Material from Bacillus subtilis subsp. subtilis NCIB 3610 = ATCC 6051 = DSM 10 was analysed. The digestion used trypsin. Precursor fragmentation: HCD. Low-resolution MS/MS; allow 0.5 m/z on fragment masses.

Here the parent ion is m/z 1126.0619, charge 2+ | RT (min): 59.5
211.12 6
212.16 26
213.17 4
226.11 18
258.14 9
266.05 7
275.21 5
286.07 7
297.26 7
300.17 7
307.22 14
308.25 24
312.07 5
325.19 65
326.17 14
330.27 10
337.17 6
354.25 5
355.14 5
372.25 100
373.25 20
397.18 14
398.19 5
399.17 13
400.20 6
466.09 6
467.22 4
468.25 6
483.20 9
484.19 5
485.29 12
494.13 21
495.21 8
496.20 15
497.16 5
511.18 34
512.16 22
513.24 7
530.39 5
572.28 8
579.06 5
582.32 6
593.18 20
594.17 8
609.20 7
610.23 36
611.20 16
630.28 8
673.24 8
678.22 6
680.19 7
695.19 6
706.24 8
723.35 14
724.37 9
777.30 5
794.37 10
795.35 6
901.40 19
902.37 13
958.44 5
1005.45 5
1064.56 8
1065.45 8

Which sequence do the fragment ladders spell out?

Neutral mass 2250.109 Da (precursor m/z 1126.0619, 2+).

The y ladder begins at 19.018 (water plus a proton) and is read from the C-terminus:
y2 275.21: +256.19 = a mass that would fit K/Q + K/Q
y3 372.25: +97.04 = P
y4 485.29: +113.04 = L/I
y5 572.28: +86.99 = S
y6 673.24: +100.96 = T
y8 901.40: +228.16 = possibly D + L/I, or E + V, or M + P, or N + N
y9 1064.56: +163.16 = Y
Final y -> MH+: 1186.56 = an open gap

b ions, from the N-terminus, starting at a proton (1.007):
b2 212.16: +211.15 = possibly N + P
b3 325.19: +113.03 = L/I
b4 511.18: +185.99 = W
b5 610.23: +99.05 = V
b6 723.35: +113.12 = L/I
b7 794.37: +71.02 = A

The complement of y 1064.56 lies 393.19 from b 794.37: an open gap

These singly charged ions give only part of the sequence: (211.15 Da)LWVLA(393.19 Da)Y(228.16 Da)TSLP(256.19 Da). Any L could be I.

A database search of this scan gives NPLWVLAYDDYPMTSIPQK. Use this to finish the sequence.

211.15 Da is NP, whose residues add up to 211.096.
393.19 Da is YDD, whose residues add up to 393.117.
228.16 Da is PM, whose residues add up to 228.093.
256.19 Da is QK, whose residues add up to 256.154.
The peptide's calculated mass is 2250.103 Da.

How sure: 0.99
Fragment annotation:
- 275.21: y2
- 372.25: y3
- 485.29: y4
- 572.28: y5
- 673.24: y6
- 901.40: y8
- 1064.56: y9
- 212.16: b2
- 325.19: b3
- 511.18: b4
- 610.23: b5
- 723.35: b6
- 794.37: b7
- 258.14: y2-NH3
- 468.25: y4-NH3
- 307.22: b3-H2O
- 494.13: b4-NH3
- 593.18: b5-NH3
- 706.24: b6-NH3
- 777.30: b7-NH3
- 297.26: a3
- 483.20: a4
- 582.32: a5
- 373.25: y3+i
- 495.21: b4-NH3+i
- 594.17: b5-NH3+i
- 611.20: b5+i
- 795.35: b7+i
- 902.37: y8+i